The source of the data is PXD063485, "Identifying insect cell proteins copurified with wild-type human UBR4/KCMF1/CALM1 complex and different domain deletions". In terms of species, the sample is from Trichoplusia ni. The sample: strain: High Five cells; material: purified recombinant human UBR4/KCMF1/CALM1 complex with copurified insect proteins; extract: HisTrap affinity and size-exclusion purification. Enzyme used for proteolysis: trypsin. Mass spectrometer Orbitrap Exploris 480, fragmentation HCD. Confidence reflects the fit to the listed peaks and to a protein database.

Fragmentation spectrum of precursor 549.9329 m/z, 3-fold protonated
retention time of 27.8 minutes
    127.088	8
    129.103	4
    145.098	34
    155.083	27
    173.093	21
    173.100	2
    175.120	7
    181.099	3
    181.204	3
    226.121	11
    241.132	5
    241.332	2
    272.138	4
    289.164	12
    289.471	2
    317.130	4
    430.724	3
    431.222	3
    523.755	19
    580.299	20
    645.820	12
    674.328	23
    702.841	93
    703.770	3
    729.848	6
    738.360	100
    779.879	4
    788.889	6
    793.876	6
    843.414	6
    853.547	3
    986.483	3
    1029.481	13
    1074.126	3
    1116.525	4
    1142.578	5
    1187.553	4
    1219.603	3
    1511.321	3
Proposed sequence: ATAGGMLGEATRNENR, confident, 99%
Modifications: none; Monoisotopic mass: 1646.7795 Da; Mass error: -1.6 ppm; Explained intensity: 86%; Bonds covered: 10 of 15; From protein: Transcription initiation factor TFIID subunit 5 (LOC113506436, A0A7E5WY38); Residues the ladder does not order: G8-E9, A10-E14
Ions assigned:
175.12 → y1
289.16 → y2
430.72 → y7++
523.76 → y9++
580.30 → y10++
645.82 → y11++
674.33 → y12++
702.84 → y13++
738.36 → y14++
788.89 → y15++
173.09 → b2
272.14 → y2-NH3
843.41 → y7-NH3
1029.48 → y9-NH3
729.85 → y14-NH3++
779.88 → y15-H2O++
155.08 → b2-H2O
226.12 → b3-H2O
145.10 → a2
317.13 → int. AGGM